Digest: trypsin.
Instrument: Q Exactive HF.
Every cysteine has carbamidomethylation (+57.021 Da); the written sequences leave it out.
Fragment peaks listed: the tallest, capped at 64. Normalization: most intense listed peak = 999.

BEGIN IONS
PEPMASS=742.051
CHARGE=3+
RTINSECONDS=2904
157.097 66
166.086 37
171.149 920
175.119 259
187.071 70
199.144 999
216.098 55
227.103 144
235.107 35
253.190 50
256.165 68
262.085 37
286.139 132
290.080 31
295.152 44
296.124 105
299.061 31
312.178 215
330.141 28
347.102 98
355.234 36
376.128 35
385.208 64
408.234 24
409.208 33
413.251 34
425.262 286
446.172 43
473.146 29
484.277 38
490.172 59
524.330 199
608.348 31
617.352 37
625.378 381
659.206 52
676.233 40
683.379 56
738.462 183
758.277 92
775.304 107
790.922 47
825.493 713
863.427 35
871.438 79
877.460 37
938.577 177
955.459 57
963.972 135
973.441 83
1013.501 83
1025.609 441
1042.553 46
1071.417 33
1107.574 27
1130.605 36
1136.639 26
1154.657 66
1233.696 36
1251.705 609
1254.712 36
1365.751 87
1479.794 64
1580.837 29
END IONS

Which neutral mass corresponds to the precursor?
2223.131 Da, calculated as (m/z − 1.00728) × 3.

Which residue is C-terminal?
The residue is arginine (R).

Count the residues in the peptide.
The peptide has 20 residues.

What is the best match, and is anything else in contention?
VVVGECTNNPESISLTVLHR 99%

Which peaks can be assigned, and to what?
y1 175.119, y2 312.178, y3 425.262, y4 524.330, y5 625.378, y6 738.462, y7 825.493, y7 2+ 413.251, y8 938.577, y9 1025.609, y10 1154.657, y11 1251.705, y12 1365.751, y12 2+ 683.379, y13 1479.794, y14 1580.837, y14 2+ 790.922, y17 2+ 963.972, y18 2+ 1013.501, b2 199.144, b4 355.234, b5 484.277, b9 973.441, y2-NH3 295.152, y3-NH3 408.234, y5-NH3 608.348, y10-H2O 1136.639, y11-H2O 1233.696, y11-H2O 2+ 617.352, y17-NH3 2+ 955.459, a2 171.149, internal VG 157.097, internal GE 187.071, internal TN 216.098, internal PE 227.103, internal VVG 256.165, internal CT 262.085, internal VGE 286.139, internal EC 290.080, internal TNN 330.141, internal GEC 347.102, internal CTN 376.128, internal VVGE 385.208, internal VGEC 446.172, internal CTNN 490.172

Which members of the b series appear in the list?
b2, b4, b5 and b9.